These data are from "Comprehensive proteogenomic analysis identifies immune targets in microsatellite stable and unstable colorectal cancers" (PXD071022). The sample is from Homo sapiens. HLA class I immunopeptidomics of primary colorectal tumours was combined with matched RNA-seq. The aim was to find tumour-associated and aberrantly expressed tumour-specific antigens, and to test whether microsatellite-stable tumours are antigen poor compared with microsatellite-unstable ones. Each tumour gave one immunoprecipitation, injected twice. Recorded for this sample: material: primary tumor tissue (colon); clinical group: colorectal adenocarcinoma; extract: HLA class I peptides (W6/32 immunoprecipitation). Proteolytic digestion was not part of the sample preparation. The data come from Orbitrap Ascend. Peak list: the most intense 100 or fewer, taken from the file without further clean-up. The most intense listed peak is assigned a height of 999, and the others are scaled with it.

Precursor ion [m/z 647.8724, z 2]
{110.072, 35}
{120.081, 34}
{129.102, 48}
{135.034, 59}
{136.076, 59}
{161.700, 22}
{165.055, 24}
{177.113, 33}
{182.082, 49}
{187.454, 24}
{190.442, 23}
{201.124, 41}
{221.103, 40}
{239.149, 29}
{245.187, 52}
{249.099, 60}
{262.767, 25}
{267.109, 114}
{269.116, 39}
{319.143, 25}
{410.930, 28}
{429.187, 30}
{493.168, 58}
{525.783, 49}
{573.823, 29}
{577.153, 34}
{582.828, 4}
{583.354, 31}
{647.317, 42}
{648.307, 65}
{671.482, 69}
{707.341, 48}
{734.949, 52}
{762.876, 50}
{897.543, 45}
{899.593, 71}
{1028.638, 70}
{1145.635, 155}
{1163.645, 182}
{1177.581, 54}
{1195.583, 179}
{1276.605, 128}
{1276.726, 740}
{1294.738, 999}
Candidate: EHEDIKKGILL (99%)
Mods: none; Elemental formula: C58H99N15O18; Intensity explained: 48%; Backbone bonds with an ion: 6 of 10; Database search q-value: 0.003; Source protein: DNA replication licensing factor MCM4 (MCM4, P33991); Organism: Homo sapiens; Stretches of unproven order: D4-I5, K6-I9
Identified fragments: 1294.738 (precursor) | 1163.645 (b10) | 1145.635 (b10-H2O) | 267.109 (b2) | 899.593 (y8) | 1028.638 (y9) | 671.482 (y6) | 249.099 (b2-H2O) | 493.168 (b4-H2O) | 245.187 (y2) | 525.783 (b9(2+)) | 110.072 (immonium H) | 583.354 (y10(2+))